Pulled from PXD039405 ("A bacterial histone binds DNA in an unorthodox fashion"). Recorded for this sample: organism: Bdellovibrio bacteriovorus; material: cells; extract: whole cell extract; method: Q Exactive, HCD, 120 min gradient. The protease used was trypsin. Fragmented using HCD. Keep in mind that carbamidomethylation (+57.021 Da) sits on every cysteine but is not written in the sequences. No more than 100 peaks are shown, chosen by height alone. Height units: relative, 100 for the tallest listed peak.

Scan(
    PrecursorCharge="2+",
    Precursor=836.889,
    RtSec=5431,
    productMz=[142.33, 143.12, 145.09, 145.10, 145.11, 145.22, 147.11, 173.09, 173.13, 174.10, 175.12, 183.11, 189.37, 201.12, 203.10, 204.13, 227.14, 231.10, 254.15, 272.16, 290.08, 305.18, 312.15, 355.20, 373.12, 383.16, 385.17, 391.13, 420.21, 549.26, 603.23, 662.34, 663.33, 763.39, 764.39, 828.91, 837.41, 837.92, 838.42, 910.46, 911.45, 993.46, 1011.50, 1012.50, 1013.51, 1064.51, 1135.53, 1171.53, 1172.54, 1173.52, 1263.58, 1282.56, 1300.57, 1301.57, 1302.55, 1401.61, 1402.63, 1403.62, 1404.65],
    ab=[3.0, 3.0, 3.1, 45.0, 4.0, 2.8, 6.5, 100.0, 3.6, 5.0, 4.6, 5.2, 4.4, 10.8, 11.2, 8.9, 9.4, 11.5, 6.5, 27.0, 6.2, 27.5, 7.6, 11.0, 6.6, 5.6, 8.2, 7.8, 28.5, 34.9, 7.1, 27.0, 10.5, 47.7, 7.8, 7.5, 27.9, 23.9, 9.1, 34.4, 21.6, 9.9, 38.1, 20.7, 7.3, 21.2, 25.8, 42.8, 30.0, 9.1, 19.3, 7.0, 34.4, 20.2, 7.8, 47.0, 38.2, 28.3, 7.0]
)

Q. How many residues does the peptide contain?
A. Number of residues: 15.

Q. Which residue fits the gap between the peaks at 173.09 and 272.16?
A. Taking the difference yields 99.07, in agreement with valine (V), residue mass 99.07.

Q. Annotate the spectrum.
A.
147.11,y1
204.13,y2
305.18,y3
420.21,y4
549.26,y5
662.34,y6
763.39,y7
910.46,y8
1011.50,y9
1171.53,y10
1300.57,y11
1401.61,y12
173.09,b2
272.16,b3
1282.56,y11-H2O
254.15,b3-H2O
355.20,b4-H2O
145.10,a2
173.13,internal-VT-CO
183.11,internal-VT-H2O
201.12,internal-VT
203.10,internal-TE-CO
231.10,internal-TE
290.08,internal-EC
373.12,internal-TEC-H2O
391.13,internal-TEC
174.10,b2 13C
663.33,y6 13C
764.39,y7 13C
1012.50,y9 13C
1013.51,y9 13C2
1301.57,y11 13C

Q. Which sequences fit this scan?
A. TAVTECTFTIEDTGK (secure)

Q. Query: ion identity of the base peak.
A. m/z 173.09 is due to b2, that is, the first 2 residues (TA), charge 1+.

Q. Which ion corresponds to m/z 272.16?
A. For m/z 272.16, the assignment is b3: the first 3 residues (TAV), charge 1+.

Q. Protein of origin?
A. Activator of Hsp90 ATPase homologue 1/2-like C-terminal domain-containing protein (Bd1784, Q6MM60, Bdellovibrio bacteriovorus), residues 85 to 99.